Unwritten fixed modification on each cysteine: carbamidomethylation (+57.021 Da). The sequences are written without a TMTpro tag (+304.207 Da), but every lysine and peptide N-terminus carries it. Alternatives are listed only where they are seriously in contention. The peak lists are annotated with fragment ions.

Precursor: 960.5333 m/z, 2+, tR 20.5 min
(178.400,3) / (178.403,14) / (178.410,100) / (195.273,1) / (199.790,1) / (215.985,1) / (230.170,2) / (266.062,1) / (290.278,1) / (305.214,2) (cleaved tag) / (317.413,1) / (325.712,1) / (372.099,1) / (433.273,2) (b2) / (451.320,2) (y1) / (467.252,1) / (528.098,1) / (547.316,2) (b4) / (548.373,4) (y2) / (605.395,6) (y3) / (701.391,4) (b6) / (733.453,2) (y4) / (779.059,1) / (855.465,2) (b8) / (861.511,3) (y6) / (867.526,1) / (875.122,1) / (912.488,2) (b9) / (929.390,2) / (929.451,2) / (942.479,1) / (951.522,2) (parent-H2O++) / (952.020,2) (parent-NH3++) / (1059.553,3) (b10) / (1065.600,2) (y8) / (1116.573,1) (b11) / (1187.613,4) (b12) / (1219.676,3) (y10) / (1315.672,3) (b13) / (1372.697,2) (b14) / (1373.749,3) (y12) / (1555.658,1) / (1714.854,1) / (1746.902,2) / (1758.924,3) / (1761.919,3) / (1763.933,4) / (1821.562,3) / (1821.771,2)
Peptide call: GAGGPGPGGFGAQGPK
Estimated confidence: almost certain, 99%
Alternatives: none
Modified residues: only the fixed ones
Mass error: +0.5 ppm
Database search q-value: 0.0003
From protein: Heat shock 70 kDa protein 1A (HSPA1A, P0DMV8)
Taxon: Homo sapiens
Observed mass: 1919.052 Da
Termini: one end was not made by the enzyme
Order not shown by the fragments: G1-A2, P5-G6, P7-G8

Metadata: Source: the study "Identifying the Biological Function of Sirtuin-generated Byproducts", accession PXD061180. Organism(s): Homo sapiens. Conditions of this sample: strain: HCT116; material: cell lysate; extract: soluble fraction after 48-58 °C heat gradient; multiplexed treatments: water control, O-acetyl-ADP-ribose, ADP-ribose, nicotinamide, NAD, AMP (1 mM each). Proteins were subjected to digestion with trypsin. Instrument = Orbitrap Fusion Lumos; fragmentation = HCD.